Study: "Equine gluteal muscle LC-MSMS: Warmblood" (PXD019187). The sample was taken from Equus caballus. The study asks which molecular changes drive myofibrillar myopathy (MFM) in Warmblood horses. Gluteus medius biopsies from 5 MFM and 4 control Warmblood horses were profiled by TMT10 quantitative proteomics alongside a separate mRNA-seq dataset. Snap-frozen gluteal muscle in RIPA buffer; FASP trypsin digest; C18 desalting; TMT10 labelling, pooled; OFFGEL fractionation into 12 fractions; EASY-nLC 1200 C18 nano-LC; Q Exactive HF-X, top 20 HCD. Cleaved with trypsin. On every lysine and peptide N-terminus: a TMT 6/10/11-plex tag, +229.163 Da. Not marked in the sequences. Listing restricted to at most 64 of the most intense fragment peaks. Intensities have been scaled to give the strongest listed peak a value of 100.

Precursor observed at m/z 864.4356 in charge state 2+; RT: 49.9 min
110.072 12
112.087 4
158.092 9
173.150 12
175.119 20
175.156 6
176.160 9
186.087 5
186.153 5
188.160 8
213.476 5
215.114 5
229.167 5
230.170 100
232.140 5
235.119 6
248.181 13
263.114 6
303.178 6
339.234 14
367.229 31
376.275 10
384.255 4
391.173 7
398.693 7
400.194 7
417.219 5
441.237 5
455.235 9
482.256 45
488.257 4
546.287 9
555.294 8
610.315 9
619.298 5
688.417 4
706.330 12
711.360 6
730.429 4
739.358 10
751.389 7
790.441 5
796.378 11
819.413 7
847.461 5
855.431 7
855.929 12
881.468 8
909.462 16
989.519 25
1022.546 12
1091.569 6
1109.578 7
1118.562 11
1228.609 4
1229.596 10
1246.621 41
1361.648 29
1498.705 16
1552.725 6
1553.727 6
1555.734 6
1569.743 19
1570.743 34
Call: HDQEGLLSMANAGR
Posterior probability: 99%
Other candidates: none close
PTMs: only the fixed ones | Theoretical neutral mass: 1726.8624 Da | Precursor mass error: -3.3 ppm | Matched intensity: 70% | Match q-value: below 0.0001 | Organism: Equus caballus
Fragment ions: 175.119 (y1 +R); 232.140 (y2 +G); 303.178 (y3 +A); 417.219 (y4 +N); 488.257 (y5 +A); 619.298 (y6 +M); 706.330 (y7 +S); 819.413 (y8 +L); 989.519 (y10 +GL); 1118.562 (y11 +E); 1246.621 (y12 +Q); 1361.648 (y13 +D); 367.229 (b1 +H); 482.256 (b2 +D); 610.315 (b3 +Q); 739.358 (b4 +E); 796.378 (b5 +G); 909.462 (b6 +L); 1022.546 (b7 +L); 1109.578 (b8 +S); 555.294 (b8++); 158.092 (y1-NH3); 215.114 (y2-NH3); 400.194 (y4-NH3); 1228.609 (y12-H2O); 1229.596 (y12-NH3); 1091.569 (b8-H2O); 546.287 (b8-H2O++); 339.234 (a1); 711.360 (a4); 881.468 (a6); 855.431 (parent-H2O++); 855.929 (parent-NH3++); 186.087 (AN internal); 110.072 (imm(H)); 112.087 (imm(R-NH3)); 230.170 (cleaved tag)